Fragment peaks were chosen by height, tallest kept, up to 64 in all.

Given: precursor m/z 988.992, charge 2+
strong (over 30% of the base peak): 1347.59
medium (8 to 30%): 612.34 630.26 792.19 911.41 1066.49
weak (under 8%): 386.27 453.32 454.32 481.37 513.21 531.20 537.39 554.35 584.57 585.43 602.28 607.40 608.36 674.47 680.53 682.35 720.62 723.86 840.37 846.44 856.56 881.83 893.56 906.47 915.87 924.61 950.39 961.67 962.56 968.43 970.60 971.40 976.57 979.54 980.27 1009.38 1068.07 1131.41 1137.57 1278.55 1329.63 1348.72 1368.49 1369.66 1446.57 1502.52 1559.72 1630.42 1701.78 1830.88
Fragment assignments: 846.44 y8, 1009.38 y9, 1066.49 y10, 1137.57 y11, 1347.59 y13, 1446.57 y14, 723.86 y14^2, 630.26 b7, 840.37 b9, 911.41 b10, 968.43 b11, 1131.41 b12, 1701.78 b18, 1329.63 y13-H2O, 612.34 b7-H2O, 893.56 b10-H2O, 602.28 a7, 1348.72 y13 M+1
Candidate peptides:
1. GGGDMLVPLAGYGTNVQAEK (0.99)
Mods: none
Formula: C85H137N23O29S
Explained intensity: 72%
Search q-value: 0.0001

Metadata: Species listed for the study: Bathymodiolus thermophilus and Bathymodiolus azoricus. Sample conditions: material: gill tissue. The proteins were cleaved with trypsin. Fragment m/z values are accurate only to about 0.5.